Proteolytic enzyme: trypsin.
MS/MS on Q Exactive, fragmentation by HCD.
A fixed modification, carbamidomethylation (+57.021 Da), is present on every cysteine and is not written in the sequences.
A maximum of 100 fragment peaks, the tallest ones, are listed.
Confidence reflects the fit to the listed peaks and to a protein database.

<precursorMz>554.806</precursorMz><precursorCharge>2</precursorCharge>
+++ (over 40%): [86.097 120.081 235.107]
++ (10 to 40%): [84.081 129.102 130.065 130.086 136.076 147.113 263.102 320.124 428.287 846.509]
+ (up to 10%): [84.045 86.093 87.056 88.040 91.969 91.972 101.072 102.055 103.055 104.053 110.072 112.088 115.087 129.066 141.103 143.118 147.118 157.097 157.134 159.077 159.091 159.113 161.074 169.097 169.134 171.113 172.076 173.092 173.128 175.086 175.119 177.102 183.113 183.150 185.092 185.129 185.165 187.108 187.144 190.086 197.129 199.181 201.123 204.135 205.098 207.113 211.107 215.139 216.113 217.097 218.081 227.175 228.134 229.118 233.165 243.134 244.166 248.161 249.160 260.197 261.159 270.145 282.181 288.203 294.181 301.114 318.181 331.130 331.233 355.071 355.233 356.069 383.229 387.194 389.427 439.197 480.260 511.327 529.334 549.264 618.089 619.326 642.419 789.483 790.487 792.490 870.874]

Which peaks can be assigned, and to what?
imm K-NH3 (84.08); imm L/I (86.10); a1 (88.04); imm F (120.08); y1-H2O (129.10); y1-NH3 (130.09); internal-PA-CO (141.10); y1 (147.11); internal-AL-CO (157.13); internal-PA (169.10); internal-FG-CO (177.10); internal-AL (185.13); internal-IT-CO (187.14); internal-IT-H2O (197.13); internal-FG (205.10); internal-IT (215.14); internal-FI-CO (233.17); a2 (235.11); y2 (260.20); internal-FI (261.16); b2 (263.10); internal-TPA (270.15); internal-PAL (282.18); internal-GFI (318.18); b3 (320.12); y3 (331.23); internal-ITPA (383.23); y4 (428.29); y5-H2O (511.33); y5 (529.33); y6 (642.42); y7 (789.48); y7 isotope (790.49); y8 (846.51)

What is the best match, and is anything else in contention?
DFGFITPALK, high, 99%

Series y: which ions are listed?
y1, y2, y3, y4, y5, y6, y7 and y8.

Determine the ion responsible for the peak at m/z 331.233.
At m/z 331.233: y3, corresponding to the last 3 residues (ALK), charge 1+.

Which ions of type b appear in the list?
b2 and b3.